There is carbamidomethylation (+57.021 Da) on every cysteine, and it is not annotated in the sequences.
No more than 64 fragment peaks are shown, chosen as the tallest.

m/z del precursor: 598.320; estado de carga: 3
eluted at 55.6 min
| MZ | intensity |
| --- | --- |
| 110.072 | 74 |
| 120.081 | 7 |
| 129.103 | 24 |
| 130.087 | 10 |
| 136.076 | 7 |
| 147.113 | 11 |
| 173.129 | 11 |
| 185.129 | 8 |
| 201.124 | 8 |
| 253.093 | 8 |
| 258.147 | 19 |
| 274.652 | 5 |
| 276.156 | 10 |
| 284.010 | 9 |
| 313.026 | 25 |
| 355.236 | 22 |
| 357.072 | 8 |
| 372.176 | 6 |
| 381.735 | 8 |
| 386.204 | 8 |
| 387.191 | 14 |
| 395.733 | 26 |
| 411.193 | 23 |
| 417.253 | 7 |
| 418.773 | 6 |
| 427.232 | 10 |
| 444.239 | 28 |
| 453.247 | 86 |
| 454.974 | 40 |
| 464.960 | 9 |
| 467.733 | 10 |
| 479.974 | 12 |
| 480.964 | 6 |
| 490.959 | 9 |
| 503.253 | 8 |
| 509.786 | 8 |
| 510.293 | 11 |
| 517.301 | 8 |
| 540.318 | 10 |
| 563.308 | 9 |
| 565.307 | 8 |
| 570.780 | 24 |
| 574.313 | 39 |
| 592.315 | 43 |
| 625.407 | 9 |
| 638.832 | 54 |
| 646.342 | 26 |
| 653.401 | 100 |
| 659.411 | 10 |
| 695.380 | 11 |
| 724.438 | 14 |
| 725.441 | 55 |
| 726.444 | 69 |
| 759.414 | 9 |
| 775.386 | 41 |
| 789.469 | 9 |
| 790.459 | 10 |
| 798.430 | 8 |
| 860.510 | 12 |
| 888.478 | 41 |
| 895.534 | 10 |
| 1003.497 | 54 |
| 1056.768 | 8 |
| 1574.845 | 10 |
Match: [+42.0106]-IRDILHDLEEIQEK 0.99
Modified residues: acetylation on the N-terminus
Molecular formula: C78H129N21O27
Protein match: E3 ubiquitin-protein ligase RNF135 (RNF135, Q8IUD6)
Position in protein: 197-210
Species: Homo sapiens
Order taken from the database: I1-D3
Ion assignments:
110.072	imm. H
129.103	y1-H2O
130.087	y1-NH3
147.113	y1
253.093	int(HD)
258.147	y2-H2O
276.156	y2
372.176	int(LEE)
386.204	y3-H2O
387.191	y3-NH3
395.733	b6 2+
427.232	b3
444.239	b7-H2O 2+
453.247	b7 2+
509.786	b8 2+
517.301	y4
540.318	b4
565.307	b9-H2O 2+
570.780	y9 2+
574.313	b9 2+
592.315	parent-H2O 3+
625.407	a5
638.832	b10 2+
646.342	y5
653.401	b5
695.380	b11 2+
775.386	y6
790.459	b6
888.478	y7
1003.497	y8

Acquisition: Species: Homo sapiens. The proteins underwent trypsin digestion. Fragmentation was carried out by HCD.